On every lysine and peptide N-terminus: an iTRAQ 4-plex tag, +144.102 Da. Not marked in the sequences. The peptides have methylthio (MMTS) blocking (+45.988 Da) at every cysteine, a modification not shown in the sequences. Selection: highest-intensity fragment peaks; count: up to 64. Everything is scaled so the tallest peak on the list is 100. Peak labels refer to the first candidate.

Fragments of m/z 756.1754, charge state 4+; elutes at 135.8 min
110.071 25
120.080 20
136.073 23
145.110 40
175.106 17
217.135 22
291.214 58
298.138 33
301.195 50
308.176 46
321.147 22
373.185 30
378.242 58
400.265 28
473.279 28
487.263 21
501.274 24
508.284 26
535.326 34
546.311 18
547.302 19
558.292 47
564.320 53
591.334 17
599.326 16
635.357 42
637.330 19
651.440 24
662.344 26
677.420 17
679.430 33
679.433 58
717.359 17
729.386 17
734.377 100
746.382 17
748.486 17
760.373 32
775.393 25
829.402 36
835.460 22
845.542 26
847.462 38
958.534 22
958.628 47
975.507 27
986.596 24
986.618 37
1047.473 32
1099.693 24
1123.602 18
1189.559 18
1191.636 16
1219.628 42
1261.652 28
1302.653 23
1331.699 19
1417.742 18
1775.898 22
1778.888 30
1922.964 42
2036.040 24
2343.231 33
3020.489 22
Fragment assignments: y1 +K = 291.21, y2 +S = 378.24, y3 +W = 564.32, y4 +A = 635.36, y6 +TV = 835.46, y10 = 1261.65, y11 +R = 1417.74, y15 = 1775.90, y16 +F = 1922.96, y17 +I = 2036.04, y19++ +PL = 1123.60, y20 +P = 2343.23, b1 +Y = 308.18, b3 +VK = 679.43, b6 +PPL = 986.62, b7 +I = 1099.69, y3-H2O = 546.31, y3-NH3 = 547.30, a3 = 651.44, a6 = 958.63, immonium F = 120.08, immonium Y = 136.07
Likeliest peptide: YVKPPLIFGDVSRPTPMTVAWSK
How sure: confident, 99%
PTMs: only the fixed ones | Error: -5.4 ppm | Measured neutral mass: 3020.672 Da | Stretches of unproven order: V2-K3, P5-L6, G9-S12, P14-M17, T18-V19

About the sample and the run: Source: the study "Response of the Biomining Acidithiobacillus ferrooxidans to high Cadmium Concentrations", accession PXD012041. The specimen is from Acidithiobacillus ferrooxidans ATCC 53993. Sample conditions: strain: ATCC 53993; material: cells; itraq mix: control (114), adapted to 100 mM CdSO4 (115), 60 min shock in 75 mM CdSO4 (116). Digestion was done with trypsin. Acquisition was done on TripleTOF 5600.